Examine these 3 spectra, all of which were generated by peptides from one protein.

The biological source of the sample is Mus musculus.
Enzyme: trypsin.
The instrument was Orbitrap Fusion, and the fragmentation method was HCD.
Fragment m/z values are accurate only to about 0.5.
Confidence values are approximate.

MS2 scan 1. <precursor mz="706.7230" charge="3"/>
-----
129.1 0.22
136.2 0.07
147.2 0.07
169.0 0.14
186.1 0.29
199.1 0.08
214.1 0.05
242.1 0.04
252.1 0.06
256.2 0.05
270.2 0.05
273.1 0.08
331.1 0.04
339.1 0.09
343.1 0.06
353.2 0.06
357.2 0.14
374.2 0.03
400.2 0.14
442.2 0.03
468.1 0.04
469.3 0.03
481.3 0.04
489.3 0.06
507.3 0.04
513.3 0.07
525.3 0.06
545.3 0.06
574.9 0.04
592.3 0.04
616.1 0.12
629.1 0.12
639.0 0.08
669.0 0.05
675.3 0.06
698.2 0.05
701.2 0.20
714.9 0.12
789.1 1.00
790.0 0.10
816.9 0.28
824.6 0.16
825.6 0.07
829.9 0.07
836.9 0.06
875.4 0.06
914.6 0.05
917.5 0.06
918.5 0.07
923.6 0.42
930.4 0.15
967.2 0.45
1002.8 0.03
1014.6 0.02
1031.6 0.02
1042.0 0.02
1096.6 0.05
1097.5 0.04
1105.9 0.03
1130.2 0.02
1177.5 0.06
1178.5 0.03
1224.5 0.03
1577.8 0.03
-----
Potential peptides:
  GQSPTAPGPTKDQGAVLLGPVK 99%
Annotated peaks: 147.2 (y1) | 343.1 (y3) | 400.2 (y4) | 513.3 (y5) | 1096.6 (y11) | 789.1 (y16 2+) | 824.6 (y17 2+) | 923.6 (y19 2+) | 616.1 (y19 3+) | 967.2 (y20 2+) | 186.1 (b2) | 273.1 (b3) | 129.1 (y1-H2O) | 914.6 (y19-H2O 2+) | 169.0 (b2-NH3) | 256.2 (b3-NH3) | 353.2 (b4-NH3) | 525.3 (b6-NH3) | 1097.5 (y11 13C)

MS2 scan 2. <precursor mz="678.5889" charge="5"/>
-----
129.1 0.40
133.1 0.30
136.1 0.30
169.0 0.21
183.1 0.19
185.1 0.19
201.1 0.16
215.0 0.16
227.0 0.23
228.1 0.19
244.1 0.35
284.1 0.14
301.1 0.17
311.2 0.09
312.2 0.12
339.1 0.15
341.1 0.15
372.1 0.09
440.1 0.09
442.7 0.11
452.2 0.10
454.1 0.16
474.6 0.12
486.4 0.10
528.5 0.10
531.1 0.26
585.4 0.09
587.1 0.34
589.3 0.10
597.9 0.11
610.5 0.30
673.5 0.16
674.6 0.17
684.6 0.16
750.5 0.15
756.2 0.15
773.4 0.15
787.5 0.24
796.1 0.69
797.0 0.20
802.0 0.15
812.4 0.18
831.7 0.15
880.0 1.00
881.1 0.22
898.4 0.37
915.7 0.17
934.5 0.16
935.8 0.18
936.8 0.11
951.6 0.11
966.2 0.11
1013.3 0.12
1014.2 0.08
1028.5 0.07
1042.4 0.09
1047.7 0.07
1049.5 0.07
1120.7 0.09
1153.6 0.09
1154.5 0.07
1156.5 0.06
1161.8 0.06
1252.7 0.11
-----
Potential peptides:
  DQGAVLLGPVKDLGPVAPAPIKVQDHIASELLK 99%
Annotated peaks: 589.3 (y5) | 773.4 (y7) | 1153.6 (y10) | 1252.7 (y11) | 796.1 (y14 2+) | 831.7 (y15 2+) | 880.0 (y16 2+) | 587.1 (y16 3+) | 915.7 (y17 2+) | 1042.4 (y20 2+) | 1156.5 (y22 2+) | 898.4 (y26 3+) | 1049.5 (y31 3+) | 244.1 (b2) | 301.1 (b3) | 372.1 (b4) | 934.5 (b28 3+) | 129.1 (y1-H2O) | 227.0 (b2-NH3) | 284.1 (b3-NH3) | 454.1 (b5-NH3) | 1154.5 (y10 13C)

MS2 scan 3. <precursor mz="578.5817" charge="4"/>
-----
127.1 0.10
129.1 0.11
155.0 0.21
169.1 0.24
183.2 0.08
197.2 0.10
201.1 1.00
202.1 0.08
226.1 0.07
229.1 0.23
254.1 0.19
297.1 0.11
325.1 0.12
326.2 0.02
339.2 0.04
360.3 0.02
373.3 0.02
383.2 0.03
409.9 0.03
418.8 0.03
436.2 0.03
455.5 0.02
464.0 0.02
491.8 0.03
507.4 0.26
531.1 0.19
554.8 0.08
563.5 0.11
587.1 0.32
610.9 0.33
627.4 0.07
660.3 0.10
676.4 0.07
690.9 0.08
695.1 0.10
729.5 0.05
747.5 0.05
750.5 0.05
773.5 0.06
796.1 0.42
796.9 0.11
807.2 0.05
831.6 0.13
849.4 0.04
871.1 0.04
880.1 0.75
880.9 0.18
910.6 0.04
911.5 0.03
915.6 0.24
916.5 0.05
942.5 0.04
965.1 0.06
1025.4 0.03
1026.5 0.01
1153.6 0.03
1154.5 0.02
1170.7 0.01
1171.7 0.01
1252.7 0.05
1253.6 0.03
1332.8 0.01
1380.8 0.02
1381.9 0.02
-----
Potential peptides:
  DLGPVAPAPIKVQDHIASELLK 99%
Annotated peaks: 373.3 (y3) | 660.3 (y6) | 773.5 (y7) | 910.6 (y8) | 1025.4 (y9) | 1153.6 (y10) | 1252.7 (y11) | 1380.8 (y12) | 690.9 (y12 2+) | 747.5 (y13 2+) | 796.1 (y14 2+) | 831.6 (y15 2+) | 554.8 (y15 3+) | 880.1 (y16 2+) | 587.1 (y16 3+) | 915.6 (y17 2+) | 610.9 (y17 3+) | 965.1 (y18 2+) | 695.1 (y20 3+) | 229.1 (b2) | 383.2 (b4) | 129.1 (y1-H2O) | 871.1 (y16-H2O 2+) | 201.1 (a2) | 1026.5 (y9 13C) | 1154.5 (y10 13C) | 1253.6 (y11 13C) | 1381.9 (y12 13C)

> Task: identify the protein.
Microtubule-associated protein 6 (Map6, Q7TSJ2).

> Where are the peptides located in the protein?
GQSPTAPGPTKDQGAVLLGPVK (630-651), DQGAVLLGPVKDLGPVAPAPIKVQDHIASELLK (641-673), DLGPVAPAPIKVQDHIASELLK (652-673).

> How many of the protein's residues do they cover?
Covered residues: 44/906 (5%).